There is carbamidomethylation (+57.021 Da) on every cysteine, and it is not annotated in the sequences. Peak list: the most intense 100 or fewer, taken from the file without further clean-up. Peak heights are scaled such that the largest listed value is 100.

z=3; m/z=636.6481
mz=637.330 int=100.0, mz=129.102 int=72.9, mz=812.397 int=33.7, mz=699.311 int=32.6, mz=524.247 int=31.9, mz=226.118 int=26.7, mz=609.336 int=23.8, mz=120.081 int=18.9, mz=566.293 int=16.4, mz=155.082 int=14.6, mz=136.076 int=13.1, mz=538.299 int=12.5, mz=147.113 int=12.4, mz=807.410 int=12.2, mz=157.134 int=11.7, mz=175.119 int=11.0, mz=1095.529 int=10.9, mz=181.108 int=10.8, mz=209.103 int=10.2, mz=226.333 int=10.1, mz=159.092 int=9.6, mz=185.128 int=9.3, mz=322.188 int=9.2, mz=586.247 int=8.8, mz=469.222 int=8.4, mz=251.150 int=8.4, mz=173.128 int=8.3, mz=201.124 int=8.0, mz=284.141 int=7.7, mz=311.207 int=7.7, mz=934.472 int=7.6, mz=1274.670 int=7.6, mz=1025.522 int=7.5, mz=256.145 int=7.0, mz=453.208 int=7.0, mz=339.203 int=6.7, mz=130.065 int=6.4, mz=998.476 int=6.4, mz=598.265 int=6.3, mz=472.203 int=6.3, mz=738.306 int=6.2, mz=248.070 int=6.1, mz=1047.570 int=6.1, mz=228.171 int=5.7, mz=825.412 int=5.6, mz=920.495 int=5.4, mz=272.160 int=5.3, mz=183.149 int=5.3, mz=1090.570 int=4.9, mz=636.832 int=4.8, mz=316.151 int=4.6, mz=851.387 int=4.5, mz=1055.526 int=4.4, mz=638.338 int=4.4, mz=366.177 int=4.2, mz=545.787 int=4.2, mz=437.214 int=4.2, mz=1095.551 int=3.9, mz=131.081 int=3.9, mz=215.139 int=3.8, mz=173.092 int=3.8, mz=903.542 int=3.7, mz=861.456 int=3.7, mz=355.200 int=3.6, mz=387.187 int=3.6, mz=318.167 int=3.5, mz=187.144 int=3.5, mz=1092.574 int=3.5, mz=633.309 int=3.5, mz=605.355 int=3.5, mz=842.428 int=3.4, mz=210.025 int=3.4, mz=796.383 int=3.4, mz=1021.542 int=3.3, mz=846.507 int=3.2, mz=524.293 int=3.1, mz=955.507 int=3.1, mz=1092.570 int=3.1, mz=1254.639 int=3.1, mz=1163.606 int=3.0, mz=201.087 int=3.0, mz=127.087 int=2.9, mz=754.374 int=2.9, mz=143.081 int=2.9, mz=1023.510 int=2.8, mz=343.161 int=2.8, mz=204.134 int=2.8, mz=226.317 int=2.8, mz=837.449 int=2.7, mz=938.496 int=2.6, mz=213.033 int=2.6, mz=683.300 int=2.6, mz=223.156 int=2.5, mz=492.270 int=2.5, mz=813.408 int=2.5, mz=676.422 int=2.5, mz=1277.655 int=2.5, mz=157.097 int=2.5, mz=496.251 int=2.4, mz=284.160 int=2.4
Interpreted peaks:
- y1 +R, 175.12
- y3 +YM, 469.22
- y4 +E, 598.27
- y5 +T, 699.31
- y6 +L, 812.40
- y7 +W, 998.48
- y8 +P, 1095.53
- b2 +VK, 228.17
- b8-NH3, 796.38
- imm Y, 136.08
- imm W, 159.09
Top hit: VKPSSAENPWLTEYMR
Estimated confidence: 99%
Not ruled out: -
Modified residues: none
Chemical formula: C85H130N22O26S
Calculated monoisotopic mass: 1906.9247 Da
Error: -1.2 ppm
Matched intensity: 16%
Bonds covered: 8 of 15
Protein's organism: Rattus norvegicus
Measured neutral mass: 1906.922 Da
Order not fixed by the main ion series: V1-K2, P3-N8, Y14-M15

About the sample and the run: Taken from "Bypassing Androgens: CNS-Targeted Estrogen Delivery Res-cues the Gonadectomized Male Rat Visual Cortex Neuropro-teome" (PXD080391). Sample: Rattus norvegicus. Recorded for this sample: strain: Brown Norway; material: visual cortex. Protein cleavage by trypsin. Recorded on Orbitrap Exploris 480.